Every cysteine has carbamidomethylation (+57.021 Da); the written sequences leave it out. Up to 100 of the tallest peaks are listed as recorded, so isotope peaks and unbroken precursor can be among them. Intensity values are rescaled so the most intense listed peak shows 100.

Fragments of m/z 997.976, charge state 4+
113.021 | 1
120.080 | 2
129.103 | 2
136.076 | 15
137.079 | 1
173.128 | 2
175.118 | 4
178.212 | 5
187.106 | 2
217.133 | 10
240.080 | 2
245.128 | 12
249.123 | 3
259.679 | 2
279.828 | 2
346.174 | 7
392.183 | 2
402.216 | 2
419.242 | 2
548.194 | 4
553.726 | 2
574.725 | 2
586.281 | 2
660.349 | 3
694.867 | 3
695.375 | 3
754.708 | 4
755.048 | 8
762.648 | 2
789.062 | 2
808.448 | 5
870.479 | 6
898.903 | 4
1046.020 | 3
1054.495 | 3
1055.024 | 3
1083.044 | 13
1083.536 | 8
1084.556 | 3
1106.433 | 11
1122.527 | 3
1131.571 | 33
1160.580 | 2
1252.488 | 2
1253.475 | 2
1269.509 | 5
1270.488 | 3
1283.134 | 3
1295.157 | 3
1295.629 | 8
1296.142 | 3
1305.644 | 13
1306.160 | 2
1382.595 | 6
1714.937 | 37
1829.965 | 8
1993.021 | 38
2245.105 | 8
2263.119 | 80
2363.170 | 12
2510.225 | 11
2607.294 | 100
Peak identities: 175.118 = y1 | 419.242 = y3 | 660.349 = y6 | 870.479 = y8 | 694.867 = y13^2 | 808.448 = y15^2 | 1714.937 = y16 | 1829.965 = y17 | 1993.021 = y18 | 1083.044 = y20^2 | 1131.571 = y21^2 | 754.708 = y21^3 | 2363.170 = y22 | 2510.225 = y23 | 2607.294 = y24 | 1106.433 = b10 | 553.726 = b10^2 | 1269.509 = b11 | 1382.595 = b12 | 402.216 = y3-NH3 | 245.128 = y4-NH3^2 | 1046.020 = y19-NH3^2 | 2245.105 = y21-NH3 | 1295.157 = y24-H2O^2 | 1295.629 = y24-NH3^2 | 1252.488 = b11-NH3 | 249.123 = int FT | 346.174 = int PFT | 392.183 = int VEY | 548.194 = int PGDYD | 120.080 = imm(F) | 136.076 = imm(Y) | 137.079 = imm(Y) M+1 | 695.375 = y13^2 M+1 | 755.048 = y21^3 M+1 | 1083.536 = y20^2 M+1
Proposed peptide: DNKDGSCTVEYIPFTPGDYDVNITFGGRPIPGSPFR - 90%
Modifications: only the fixed ones
Theoretical neutral mass: 3987.8738 Da
Backbone bonds with an ion: 16 of 35
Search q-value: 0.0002
Measured neutral mass: 3987.875 Da

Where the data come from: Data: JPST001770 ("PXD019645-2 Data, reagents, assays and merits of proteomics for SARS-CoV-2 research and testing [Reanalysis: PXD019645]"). Enzyme: trypsin. Mass spectrometer: Orbitrap Fusion Lumos.